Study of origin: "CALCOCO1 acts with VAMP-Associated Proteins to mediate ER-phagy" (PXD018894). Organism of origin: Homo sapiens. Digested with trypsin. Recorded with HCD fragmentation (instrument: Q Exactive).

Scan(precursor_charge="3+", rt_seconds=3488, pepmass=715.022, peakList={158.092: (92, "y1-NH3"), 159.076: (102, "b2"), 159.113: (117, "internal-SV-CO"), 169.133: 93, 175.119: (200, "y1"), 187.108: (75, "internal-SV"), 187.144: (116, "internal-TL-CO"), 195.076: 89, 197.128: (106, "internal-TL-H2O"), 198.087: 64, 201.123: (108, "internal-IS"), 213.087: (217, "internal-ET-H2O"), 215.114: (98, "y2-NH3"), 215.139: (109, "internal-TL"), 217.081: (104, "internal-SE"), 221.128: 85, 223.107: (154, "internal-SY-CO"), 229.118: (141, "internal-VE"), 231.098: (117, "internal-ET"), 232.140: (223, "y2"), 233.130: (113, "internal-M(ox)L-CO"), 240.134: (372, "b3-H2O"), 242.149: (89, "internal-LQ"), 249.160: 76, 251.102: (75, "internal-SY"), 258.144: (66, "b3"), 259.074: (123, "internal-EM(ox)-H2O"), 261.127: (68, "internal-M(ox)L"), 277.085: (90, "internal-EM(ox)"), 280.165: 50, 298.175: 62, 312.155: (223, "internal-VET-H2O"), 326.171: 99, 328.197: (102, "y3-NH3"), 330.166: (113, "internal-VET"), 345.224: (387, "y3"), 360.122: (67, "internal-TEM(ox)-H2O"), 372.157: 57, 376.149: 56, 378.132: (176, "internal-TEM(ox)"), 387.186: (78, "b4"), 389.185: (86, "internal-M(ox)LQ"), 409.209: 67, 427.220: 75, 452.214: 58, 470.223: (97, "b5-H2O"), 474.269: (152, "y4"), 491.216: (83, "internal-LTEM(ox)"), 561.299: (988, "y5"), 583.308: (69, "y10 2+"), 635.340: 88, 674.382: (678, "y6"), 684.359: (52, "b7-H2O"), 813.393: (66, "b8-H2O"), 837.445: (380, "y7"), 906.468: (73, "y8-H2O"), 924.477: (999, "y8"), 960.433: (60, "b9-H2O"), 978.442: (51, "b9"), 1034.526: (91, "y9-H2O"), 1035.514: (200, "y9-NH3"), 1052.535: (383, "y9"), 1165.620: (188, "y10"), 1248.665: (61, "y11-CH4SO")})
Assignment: ASVETLTEM(ox)LQSYISEIGR
Assignment confidence: 99%
Elemental formula: C91H151N23O34S
Observed mass: 2142.044 Da